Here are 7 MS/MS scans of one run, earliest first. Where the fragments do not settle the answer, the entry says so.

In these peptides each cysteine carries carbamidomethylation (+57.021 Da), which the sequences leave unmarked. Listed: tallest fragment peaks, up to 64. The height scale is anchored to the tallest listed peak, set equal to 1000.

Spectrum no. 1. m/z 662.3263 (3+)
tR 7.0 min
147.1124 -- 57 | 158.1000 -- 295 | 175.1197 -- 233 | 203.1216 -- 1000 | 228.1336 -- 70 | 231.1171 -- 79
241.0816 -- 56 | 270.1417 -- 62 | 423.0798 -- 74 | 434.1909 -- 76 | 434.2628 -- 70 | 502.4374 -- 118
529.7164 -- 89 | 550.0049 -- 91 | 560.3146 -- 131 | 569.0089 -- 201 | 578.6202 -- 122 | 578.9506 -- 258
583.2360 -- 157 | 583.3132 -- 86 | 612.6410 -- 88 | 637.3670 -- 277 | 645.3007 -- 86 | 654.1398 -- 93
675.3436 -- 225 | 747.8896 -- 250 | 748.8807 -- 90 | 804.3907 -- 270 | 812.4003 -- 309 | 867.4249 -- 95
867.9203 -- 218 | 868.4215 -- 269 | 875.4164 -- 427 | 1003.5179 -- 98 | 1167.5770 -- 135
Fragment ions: none made
Assignment: not identified
Precursor neutral mass: 1983.957 Da

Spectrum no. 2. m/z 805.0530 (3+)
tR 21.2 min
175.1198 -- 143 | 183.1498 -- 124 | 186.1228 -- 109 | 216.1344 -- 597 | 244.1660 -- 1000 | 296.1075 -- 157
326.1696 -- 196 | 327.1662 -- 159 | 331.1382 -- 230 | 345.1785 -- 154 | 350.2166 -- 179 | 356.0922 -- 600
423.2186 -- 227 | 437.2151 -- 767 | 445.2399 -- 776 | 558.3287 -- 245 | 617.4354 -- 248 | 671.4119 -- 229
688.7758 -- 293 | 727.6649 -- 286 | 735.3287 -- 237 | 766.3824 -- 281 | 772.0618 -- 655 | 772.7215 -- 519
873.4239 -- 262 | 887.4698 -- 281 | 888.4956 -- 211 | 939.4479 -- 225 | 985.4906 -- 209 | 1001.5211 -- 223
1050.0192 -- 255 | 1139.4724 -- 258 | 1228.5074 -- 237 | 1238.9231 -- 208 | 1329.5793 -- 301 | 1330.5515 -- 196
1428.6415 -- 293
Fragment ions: none made
Assignment: none found
Precursor neutral mass: 2412.137 Da

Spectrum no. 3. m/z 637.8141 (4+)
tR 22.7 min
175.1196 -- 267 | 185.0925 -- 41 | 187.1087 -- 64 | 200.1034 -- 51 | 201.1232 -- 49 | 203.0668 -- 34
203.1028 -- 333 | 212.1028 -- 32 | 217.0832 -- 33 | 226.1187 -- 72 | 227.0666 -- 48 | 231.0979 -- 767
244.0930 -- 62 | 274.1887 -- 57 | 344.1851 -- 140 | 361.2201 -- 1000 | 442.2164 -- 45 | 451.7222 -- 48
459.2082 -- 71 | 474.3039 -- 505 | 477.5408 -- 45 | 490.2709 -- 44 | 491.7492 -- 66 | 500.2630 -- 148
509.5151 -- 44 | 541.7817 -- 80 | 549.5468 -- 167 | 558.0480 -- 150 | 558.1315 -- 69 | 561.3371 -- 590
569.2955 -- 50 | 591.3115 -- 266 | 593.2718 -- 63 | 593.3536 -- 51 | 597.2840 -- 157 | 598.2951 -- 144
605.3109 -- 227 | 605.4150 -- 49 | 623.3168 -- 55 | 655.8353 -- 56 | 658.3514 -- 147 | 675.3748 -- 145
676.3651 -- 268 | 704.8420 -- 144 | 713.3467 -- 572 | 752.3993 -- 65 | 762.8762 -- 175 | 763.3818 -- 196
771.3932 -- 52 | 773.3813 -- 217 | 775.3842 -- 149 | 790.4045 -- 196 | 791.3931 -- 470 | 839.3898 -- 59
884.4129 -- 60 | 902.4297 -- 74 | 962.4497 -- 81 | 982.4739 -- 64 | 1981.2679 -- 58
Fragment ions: none made
Assignment: not identified
Precursor neutral mass: 2547.227 Da

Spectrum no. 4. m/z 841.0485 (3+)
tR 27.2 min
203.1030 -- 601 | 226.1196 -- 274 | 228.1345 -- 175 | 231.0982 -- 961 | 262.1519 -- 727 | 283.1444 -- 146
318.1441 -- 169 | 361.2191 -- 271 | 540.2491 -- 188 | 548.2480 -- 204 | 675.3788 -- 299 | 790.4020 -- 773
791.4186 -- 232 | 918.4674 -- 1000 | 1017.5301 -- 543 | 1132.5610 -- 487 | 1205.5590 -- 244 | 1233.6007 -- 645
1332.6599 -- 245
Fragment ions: none made
Assignment: unknown
Precursor neutral mass: 2520.124 Da

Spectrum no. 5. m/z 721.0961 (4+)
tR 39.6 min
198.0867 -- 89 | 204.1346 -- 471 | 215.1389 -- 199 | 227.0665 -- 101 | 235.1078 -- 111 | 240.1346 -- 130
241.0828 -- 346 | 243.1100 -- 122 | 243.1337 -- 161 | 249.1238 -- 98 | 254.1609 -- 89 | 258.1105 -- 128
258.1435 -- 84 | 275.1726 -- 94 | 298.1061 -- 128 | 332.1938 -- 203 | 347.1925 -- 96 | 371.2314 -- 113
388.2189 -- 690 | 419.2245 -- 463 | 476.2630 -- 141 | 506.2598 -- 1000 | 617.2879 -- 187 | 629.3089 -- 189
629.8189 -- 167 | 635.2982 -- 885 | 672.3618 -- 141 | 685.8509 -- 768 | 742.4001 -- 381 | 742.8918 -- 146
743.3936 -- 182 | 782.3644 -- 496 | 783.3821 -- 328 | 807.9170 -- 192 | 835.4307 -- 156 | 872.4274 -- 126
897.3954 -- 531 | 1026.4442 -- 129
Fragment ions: none made
Assignment: unidentified
Precursor neutral mass: 2880.355 Da

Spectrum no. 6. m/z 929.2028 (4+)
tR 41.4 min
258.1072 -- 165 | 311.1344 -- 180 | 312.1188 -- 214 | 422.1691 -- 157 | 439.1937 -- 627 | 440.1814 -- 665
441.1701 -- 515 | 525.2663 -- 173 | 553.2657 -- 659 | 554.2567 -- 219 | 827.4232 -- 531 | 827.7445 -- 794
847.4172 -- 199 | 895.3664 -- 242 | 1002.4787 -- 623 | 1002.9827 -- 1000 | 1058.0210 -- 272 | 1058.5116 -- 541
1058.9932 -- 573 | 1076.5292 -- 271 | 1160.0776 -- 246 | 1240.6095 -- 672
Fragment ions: none made
Assignment: unknown
Precursor neutral mass: 3712.782 Da

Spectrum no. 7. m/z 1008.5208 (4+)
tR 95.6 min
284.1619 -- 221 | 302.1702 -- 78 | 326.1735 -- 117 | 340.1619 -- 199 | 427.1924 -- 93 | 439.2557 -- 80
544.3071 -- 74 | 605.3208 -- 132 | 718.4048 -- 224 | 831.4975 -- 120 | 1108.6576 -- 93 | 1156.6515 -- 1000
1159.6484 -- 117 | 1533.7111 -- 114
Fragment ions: 605.3208 -> y4; 718.4048 -> y5 +I; 1156.6515 -> y9; 302.1702 -> b3 +STL; 284.1619 -> b3-H2O; 340.1619 -> PQN internal; 427.1924 -> PQNS internal; 439.2557 -> PDII internal
Assignment: STLLEIEEWLDKLMQLTEEPQNSM(ox)PDIIIWMIR, 30%; else STLLEIEEWLDKLM(ox)QLTEEPQNSMPDIIIWMIR, 30%
The doubt is over which residue is modified.
Precursor neutral mass: 4030.054 Da

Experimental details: Sample organism: Mus musculus. The study asks how glucose availability shapes the cargo of extracellular vesicles released by gastric cancer cells. GAN-KP mouse gastric cancer cells were cultured in normal glucose, high glucose or long-term high glucose (a model of chronic diabetes), and EVs from the conditioned media were profiled by proteomics and transcriptomics. Recorded for this sample: strain: GAN-KP gastric cancer cells; material: extracellular vesicles from conditioned medium. The peptides come from proteins digested with trypsin. Tandem mass spectra were obtained on Q Exactive.